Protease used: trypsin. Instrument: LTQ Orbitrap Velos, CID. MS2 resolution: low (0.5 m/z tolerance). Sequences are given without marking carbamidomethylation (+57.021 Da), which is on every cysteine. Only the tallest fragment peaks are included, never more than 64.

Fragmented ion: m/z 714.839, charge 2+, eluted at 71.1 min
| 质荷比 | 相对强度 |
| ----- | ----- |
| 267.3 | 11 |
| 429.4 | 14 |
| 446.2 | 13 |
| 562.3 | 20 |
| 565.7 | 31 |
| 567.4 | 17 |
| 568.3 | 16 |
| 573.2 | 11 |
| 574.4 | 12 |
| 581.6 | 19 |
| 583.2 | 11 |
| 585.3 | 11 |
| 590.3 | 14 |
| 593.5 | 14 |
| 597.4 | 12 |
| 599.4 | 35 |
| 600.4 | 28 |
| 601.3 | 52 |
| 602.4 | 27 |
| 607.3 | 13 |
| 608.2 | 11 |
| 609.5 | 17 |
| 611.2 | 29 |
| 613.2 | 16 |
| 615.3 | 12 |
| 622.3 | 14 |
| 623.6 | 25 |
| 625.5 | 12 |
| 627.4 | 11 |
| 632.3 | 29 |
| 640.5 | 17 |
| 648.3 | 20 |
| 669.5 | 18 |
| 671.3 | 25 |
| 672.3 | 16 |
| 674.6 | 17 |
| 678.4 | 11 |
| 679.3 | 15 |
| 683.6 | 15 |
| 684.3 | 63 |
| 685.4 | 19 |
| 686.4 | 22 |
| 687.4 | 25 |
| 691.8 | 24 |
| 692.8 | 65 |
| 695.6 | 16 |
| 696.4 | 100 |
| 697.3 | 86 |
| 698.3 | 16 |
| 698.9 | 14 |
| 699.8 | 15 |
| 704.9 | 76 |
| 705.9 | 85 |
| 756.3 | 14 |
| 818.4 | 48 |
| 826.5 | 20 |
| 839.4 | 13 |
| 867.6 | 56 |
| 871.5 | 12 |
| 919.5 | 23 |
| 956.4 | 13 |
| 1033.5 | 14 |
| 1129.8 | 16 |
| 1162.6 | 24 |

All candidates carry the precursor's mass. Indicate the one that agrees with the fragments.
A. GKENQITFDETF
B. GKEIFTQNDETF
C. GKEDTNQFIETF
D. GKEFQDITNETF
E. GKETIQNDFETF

Selected: D, GKEFQDITNETF. Matched fragment ions of the b and y series: 7 for A, 7 for B, 6 for C, 12 for D and 6 for E.

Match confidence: 99%
Peak assignments: 267.3 y2; 562.3 a5; 573.2 b5-NH3; 590.3 b5; 611.2 y5; 686.4 y11++; 687.4 b6-H2O; 705.9 p-H2O++; 818.4 b7; 839.4 y7; 919.5 b8; 1033.5 b9; 1162.6 b10